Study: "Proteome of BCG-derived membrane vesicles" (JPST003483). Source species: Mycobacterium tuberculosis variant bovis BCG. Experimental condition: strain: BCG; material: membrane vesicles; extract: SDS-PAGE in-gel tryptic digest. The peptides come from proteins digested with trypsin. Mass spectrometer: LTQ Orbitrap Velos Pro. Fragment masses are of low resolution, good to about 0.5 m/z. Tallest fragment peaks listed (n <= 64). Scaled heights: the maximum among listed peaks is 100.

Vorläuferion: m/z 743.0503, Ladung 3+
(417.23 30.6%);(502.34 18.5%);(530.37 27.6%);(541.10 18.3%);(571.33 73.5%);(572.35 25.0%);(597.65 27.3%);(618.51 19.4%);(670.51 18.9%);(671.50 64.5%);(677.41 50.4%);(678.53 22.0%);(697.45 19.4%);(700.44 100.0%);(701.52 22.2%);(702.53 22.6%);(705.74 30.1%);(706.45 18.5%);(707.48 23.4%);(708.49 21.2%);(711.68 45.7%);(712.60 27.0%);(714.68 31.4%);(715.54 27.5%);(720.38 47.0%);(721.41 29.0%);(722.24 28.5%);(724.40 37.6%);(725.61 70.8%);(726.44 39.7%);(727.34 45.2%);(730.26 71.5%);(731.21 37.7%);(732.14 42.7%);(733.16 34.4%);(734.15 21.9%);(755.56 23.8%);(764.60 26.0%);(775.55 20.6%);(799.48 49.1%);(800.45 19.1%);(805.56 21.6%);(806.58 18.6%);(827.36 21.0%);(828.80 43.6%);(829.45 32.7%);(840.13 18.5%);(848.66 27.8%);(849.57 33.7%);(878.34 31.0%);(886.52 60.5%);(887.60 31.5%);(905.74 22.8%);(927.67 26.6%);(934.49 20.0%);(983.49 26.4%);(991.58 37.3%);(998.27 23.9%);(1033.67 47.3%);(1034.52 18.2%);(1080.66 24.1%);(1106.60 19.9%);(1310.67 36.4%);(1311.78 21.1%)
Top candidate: (+57.02)-GVADGKPADLVNFSVEPDIAR [25%]; else GVADGK(+57.02)PADLVNFSVEPDIAR [5%]
The site of the modification is ambiguous.
Fragment ions (best match):
700.44  y6
571.33  y5
671.50  b13++
886.52  y8
799.48  y7
1033.67  y9
828.80  b16++
991.58  b19++
887.60  y8 isotope
764.60  b15++ or y14-H2O++
572.35  y5 isotope
1080.66  b11
755.56  b15-H2O++
701.52  y6 isotope
800.45  y7 isotope
541.10  b11++
1034.52  y9 isotope